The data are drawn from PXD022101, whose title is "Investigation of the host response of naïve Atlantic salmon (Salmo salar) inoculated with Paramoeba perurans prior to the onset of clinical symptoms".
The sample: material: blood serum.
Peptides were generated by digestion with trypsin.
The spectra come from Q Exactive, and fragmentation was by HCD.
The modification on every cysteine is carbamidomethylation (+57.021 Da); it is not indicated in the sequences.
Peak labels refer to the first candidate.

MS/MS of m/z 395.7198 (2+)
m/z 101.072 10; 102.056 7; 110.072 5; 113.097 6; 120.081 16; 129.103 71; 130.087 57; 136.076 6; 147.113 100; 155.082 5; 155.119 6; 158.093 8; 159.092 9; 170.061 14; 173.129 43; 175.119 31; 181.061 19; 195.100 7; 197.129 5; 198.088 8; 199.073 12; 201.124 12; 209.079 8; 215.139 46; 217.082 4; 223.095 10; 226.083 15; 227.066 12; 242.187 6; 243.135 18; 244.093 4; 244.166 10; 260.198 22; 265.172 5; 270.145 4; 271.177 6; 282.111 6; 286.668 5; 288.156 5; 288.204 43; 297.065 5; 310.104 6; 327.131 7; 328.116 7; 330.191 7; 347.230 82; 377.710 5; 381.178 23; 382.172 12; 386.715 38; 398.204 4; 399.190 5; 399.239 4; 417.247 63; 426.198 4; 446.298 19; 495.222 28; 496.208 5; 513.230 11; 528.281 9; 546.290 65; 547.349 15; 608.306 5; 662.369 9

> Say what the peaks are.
[(147.113, "y(1)"), (347.230, "y(3)"), (129.103, "y(1)-18"), (130.087, "y(1)-17"), (215.139, "y(4)-17(2+)"), (173.129, "internal TV-28"), (386.715, "precursor-18(2+)"), (260.198, "y(2)"), (446.298, "y(4)"), (547.349, "y(5)"), (226.083, "b(2)-18"), (201.124, "internal TV"), (199.073, "internal DT-18"), (227.066, "b(2)-17"), (513.230, "b(5)-18"), (101.072, "a(1)"), (662.369, "y(6)"), (328.116, "b(3)-17"), (327.131, "b(3)-18"), (242.187, "y(2)-18"), (265.172, "y(5)-18(2+)"), (288.156, "internal TVS"), (244.093, "b(2)"), (270.145, "internal TVS-18"), (217.082, "internal DT"), (426.198, "b(4)-18")]

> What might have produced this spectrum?
QDTVSLK
Estimated confidence: high, 99%

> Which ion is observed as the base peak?
m/z 147.113 is assigned as y(1), that is, the last residue (K), charge 1+.

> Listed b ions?
b2.